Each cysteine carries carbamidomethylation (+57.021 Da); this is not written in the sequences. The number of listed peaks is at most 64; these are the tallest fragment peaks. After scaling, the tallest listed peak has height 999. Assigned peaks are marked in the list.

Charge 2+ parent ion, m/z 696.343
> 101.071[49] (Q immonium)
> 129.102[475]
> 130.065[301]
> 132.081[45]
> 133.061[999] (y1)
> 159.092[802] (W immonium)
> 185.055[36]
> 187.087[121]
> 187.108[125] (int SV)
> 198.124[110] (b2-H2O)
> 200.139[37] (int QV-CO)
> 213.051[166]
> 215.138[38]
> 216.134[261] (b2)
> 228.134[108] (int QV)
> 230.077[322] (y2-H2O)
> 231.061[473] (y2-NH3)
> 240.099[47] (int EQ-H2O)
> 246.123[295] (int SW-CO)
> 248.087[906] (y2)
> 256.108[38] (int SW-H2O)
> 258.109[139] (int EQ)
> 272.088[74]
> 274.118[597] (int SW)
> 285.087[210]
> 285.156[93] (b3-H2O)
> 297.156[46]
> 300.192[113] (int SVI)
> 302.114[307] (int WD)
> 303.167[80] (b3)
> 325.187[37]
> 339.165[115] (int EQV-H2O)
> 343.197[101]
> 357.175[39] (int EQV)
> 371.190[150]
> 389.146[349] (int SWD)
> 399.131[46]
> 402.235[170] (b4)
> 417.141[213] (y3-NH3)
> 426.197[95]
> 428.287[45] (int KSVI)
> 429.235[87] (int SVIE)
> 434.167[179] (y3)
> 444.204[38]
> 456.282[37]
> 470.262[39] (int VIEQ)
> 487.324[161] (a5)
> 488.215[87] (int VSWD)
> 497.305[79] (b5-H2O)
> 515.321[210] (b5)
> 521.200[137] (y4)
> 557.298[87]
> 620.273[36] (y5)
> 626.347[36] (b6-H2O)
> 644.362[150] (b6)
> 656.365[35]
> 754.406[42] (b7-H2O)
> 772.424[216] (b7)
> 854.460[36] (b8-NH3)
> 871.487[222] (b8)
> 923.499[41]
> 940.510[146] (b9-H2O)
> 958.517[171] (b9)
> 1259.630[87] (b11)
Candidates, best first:
1. SKSVIEQVSWDN [99%]
PTMs: none | Molecular formula: C60H94N16O22 | Backbone bonds with an ion: 10 of 11 | From protein: Myosin phosphatase Rho-interacting protein (Mprip, P97434) | Measured neutral mass: 1390.671 Da

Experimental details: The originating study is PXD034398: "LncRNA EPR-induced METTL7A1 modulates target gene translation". Sampled organism(s): Mus musculus. Digested with trypsin. Note that the instrument was Q Exactive.